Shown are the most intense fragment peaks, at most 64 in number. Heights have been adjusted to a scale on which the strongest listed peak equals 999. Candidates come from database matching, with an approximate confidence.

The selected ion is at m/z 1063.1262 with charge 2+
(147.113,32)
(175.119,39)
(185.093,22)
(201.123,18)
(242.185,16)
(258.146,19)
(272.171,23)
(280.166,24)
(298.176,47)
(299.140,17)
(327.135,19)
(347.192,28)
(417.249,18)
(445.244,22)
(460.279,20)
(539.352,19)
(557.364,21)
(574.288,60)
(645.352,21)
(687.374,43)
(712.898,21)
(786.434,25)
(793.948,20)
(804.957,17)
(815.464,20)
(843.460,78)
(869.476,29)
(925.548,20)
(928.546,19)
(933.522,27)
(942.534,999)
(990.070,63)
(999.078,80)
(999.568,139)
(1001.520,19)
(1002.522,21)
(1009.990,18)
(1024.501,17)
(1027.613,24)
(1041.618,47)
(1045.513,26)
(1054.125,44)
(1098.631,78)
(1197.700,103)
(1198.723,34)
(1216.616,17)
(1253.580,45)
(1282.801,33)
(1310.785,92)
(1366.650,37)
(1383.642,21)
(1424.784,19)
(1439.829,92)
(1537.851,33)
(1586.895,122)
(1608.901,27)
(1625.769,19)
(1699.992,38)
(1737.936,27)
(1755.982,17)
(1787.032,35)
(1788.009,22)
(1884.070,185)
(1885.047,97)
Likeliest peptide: KIPSLFEIVVRPTGQLAEK - very strong, 99%
Elemental formula: C98H165N25O27; Calculated monoisotopic mass: 2124.2307 Da; Cleavages seen: 16 of 18; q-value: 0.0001; Source protein: Zinc finger CCCH domain-containing protein 4 (ZC3H4, Q9UPT8); Residues: 579-597; Organism: Homo sapiens; Stretches of unproven order: P12-T13, G14-Q15
Assignments: y1 (147.11); int. PS (185.09); int. SL (201.12); b2 (242.19); y2-H2O (258.15); int. IPS-H2O (280.17); int. IPS (298.18); y3 (347.19); int. PSLF (445.24); y4 (460.28); b5 (539.35); int. PSLFE (574.29); y6 (645.35); int. PSLFEI (687.37); y14^2 (793.95); b7 (815.46); y8 (843.46); b17^2 (925.55); b8 (928.55); y17-H2O^2 (933.52); y17^2 (942.53); b18^2 (990.07); y18^2 (999.08); y9 (999.57); b9 (1027.61); parent-H2O^2 (1054.13); y10 (1098.63); y11 (1197.70); b11 (1282.80); y12 (1310.79); y13 (1439.83); y14 (1586.90); y15 (1699.99); y16 (1787.03); y17 (1884.07)

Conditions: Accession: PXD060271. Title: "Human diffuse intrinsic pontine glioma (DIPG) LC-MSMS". Source organism: Homo sapiens. Sample conditions: material: cells; extract: anti-Flag immunoprecipitation. The protein sample was treated with trypsin for digestion. Which instrument and fragmentation? Q Exactive HF and HCD.